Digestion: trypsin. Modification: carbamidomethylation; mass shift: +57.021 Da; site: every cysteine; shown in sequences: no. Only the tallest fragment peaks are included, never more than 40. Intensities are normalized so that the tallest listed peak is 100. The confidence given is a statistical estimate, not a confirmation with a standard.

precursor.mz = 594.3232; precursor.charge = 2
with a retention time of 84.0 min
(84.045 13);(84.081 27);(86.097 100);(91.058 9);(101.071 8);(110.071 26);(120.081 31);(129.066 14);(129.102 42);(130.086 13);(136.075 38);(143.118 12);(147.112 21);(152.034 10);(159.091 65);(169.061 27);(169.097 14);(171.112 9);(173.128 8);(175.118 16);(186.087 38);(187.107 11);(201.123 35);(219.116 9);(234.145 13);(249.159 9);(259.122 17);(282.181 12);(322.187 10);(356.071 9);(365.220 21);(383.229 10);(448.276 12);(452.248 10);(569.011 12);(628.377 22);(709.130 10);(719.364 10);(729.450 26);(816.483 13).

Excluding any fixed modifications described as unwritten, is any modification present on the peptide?
No modification to report.

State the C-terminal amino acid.
K (lysine).

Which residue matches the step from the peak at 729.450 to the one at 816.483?
Delta = 87.033; match: serine (S) (residue mass 87.032).

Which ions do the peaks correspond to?
y(1) 147.112
y(2) 234.145
y(4) 448.276
y(7) 729.450
y(8) 816.483
b(2) 186.087
y(1)-18 129.102
y(1)-17 130.086
b(2)-17 169.061
internal PA 169.097
internal IS-28 173.128
internal IS 201.123
internal PAL 282.181
internal PALT 383.229
Q-17 immonium 84.045
K-17 immonium 84.081
L/I immonium 86.097
Q immonium 101.071
W immonium 159.091

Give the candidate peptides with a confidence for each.
GQWSPALTISK (0.99)

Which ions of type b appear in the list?
b2.